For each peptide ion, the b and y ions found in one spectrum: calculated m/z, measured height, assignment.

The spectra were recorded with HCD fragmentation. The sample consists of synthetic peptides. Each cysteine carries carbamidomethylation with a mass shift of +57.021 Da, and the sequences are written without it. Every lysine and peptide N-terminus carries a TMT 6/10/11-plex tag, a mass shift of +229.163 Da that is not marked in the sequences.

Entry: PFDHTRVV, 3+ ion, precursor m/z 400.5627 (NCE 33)
118.086 4 = y1
217.155 2 = y2
306.185 23 = y5^2
327.223 4 = b1
363.692 13 = b4^2
373.256 13 = y3
414.216 3 = b5^2
474.303 100 = y4
492.267 6 = b6^2
541.801 2 = b7^2
589.318 90 = b3
611.362 21 = y5
726.389 8 = y6
873.458 4 = y7

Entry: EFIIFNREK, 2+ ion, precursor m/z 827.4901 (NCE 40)
359.213 100 = b1
376.276 39 = y1
388.235 1 = y4^2
461.769 2 = y5^2
505.318 23 = y2
506.281 93 = b2
518.311 3 = y6^2
574.853 2 = y7^2
575.335 9 = b7^2
619.365 84 = b3
639.856 4 = b8^2
648.387 14 = y8^2
661.419 9 = y3
732.449 52 = b4
775.462 11 = y4
879.518 19 = b5
922.531 23 = y5
993.561 15 = b6
1035.615 32 = y6
1148.699 23 = y7
1295.767 38 = y8

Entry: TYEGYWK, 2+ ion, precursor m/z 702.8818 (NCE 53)
331.218 100 = b1
376.276 46 = y1
494.281 31 = b2
562.355 19 = y2
623.324 36 = b3
680.345 25 = b4
782.440 2 = y4
843.409 3 = b5

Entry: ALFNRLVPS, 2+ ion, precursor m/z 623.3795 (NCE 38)
203.103 100 = y2
301.207 25 = b1
414.291 50 = b2
416.256 100 = b5^2
472.798 50 = b6^2
522.332 75 = b7^2
561.360 25 = b3
945.552 25 = y8